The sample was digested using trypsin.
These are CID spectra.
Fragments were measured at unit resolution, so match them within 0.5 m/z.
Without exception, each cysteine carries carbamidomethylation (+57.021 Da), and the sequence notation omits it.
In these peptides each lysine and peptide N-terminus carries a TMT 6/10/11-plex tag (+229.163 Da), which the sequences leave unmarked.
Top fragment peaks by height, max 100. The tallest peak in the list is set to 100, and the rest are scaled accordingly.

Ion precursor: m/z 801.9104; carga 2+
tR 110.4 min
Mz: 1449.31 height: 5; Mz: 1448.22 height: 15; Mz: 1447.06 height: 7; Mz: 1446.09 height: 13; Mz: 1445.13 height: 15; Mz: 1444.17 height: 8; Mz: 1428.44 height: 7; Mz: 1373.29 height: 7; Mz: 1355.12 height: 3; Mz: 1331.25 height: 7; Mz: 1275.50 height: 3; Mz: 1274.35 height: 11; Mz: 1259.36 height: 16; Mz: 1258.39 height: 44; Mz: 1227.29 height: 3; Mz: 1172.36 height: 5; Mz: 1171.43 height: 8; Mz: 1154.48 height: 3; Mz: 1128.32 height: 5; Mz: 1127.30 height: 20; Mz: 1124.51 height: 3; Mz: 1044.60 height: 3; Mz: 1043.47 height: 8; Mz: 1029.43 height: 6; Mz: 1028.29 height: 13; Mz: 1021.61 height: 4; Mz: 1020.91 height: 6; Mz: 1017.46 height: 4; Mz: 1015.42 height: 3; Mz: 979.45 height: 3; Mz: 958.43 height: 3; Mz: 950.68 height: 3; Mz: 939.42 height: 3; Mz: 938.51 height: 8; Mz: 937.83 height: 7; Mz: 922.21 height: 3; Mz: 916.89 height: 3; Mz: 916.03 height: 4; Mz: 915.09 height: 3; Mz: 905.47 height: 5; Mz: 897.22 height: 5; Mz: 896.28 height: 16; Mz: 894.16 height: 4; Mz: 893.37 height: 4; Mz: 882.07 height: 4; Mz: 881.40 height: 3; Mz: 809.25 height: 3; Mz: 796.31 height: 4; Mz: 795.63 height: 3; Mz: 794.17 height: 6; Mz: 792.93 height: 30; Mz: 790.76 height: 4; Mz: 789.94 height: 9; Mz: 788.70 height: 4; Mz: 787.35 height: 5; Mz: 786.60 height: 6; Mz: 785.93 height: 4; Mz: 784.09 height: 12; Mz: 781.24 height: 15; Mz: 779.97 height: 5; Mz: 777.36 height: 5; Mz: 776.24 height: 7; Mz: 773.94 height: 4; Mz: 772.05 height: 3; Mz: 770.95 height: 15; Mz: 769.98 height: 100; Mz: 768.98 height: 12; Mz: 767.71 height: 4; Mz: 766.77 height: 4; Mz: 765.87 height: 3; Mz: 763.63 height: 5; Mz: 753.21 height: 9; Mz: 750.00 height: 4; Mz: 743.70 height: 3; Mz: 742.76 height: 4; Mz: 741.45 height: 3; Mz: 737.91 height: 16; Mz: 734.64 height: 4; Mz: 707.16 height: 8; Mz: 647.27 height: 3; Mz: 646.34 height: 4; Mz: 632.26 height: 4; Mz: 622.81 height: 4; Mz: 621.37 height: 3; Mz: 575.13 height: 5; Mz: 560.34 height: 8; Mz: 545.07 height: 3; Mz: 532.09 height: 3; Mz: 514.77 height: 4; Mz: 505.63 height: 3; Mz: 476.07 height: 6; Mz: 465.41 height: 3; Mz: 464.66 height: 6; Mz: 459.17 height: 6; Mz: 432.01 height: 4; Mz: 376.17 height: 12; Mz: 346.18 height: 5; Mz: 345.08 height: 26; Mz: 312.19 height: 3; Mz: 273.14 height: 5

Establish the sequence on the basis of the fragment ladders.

Precursor m/z 801.9104 at 2+ works out to 1601.806 Da neutral mass.

y series, reading in from the C-terminus, initial value water plus a proton (19.018):
y 476.07: +457.05 = residues not identified by this step
y 575.13: +99.06 = V
y 809.25: +234.12 = a mass that would fit A + Y, or F + S, or H + P, or M(+15.99) + S
y 896.28: +87.03 = S
y 1043.47: +147.19 = F
y 1171.43: +127.96 = Q
y 1258.39: +86.96 = S
The gap from the last y ion to the whole peptide (MH+) is 344.42, which corresponds to D with the terminal +229.16

b-ion ladder, read starting at the N-terminus, from a single proton (1.007):
b1 345.08: +344.07 = D with the terminal +229.16
b2 432.01: +86.93 = S
b4 707.16: +275.15 = a mass that would fit C(+57.02) + D, or F + Q, or M(+15.99) + Q
b 1028.29: +321.13 = residues not identified by this step
b 1127.30: +99.01 = V
b 1274.35: +147.05 = F
b 1428.44: +154.09 = a mass that would fit G + P
Delta (MH+ - H2O - last b): 156.36 = R

From these steps alone: DSQFS[gap 234.12]VF[gap 154.09]R.

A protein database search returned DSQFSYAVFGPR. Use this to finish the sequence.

YA weighs 234.100, for the gap of 234.12.
GP weighs 154.074, for the gap of 154.09.
The peptide's calculated mass is 1601.804 Da.

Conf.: confident, 99%
Marked peaks: 476.07 is y4, 575.13 is y5 +V, 809.25 is y7 +YA, 896.28 is y8 +S, 1043.47 is y9 +F, 1171.43 is y10 +Q, 1258.39 is y11 +S, 345.08 is b1 +D, 432.01 is b2 +S, 707.16 is b4 +QF, 1028.29 is b7 +SYA, 1127.30 is b8 +V, 1274.35 is b9 +F, 1428.44 is b11 +GP, 1154.48 is y10-17, 776.24 is b5-18, 532.09 is a3, 792.93 is p-18^2+, 897.22 is y8 isotope, 1029.43 is b7 isotope, 1044.60 is y9 isotope, 1128.32 is b8 isotope, 1172.36 is y10 isotope, 1259.36 is y11 isotope, 1275.50 is b9 isotope